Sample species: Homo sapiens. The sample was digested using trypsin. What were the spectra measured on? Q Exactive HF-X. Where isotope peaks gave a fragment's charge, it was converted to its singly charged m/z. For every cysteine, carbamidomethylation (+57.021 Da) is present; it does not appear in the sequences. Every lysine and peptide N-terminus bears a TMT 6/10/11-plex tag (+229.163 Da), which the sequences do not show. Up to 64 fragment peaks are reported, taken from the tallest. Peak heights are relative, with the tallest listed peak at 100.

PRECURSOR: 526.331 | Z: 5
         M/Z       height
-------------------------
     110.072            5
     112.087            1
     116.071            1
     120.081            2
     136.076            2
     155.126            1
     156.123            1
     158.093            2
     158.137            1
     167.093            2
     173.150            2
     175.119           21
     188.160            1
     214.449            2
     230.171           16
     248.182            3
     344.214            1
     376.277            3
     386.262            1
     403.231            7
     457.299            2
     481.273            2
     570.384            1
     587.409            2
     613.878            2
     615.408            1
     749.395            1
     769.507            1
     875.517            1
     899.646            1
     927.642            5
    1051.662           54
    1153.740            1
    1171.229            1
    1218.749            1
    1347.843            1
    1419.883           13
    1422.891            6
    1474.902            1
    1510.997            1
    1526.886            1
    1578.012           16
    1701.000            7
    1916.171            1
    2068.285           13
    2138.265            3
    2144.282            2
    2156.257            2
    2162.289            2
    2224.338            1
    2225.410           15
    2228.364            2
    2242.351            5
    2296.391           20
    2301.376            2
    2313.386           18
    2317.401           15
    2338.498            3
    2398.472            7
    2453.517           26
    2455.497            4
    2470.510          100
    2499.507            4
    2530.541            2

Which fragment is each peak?
imm(R-NH3) 112.087
y1-NH3 158.093
y1 175.119
whole tag 230.171
y3 403.231
b3 457.299
b4 570.384
y5 875.517
a5 899.646
b5 927.642
b7 1153.740
y14^2 1171.229
b14-NH3^2 1218.749
y8 1474.902
b8 1510.997
y10 1701.000
b12 2225.410
y13 2228.364
b13 2338.498
b14 2453.517

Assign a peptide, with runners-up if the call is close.
GLGLKPEKLEKDLDR (very strong)

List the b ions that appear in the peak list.
b3, b4, b5, b7, b8, b12, b13 and b14.

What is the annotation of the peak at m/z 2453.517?
The signal at m/z 2453.517 corresponds to b14, namely the first 14 residues (GLGLKPEKLEKDLD), charge 1+.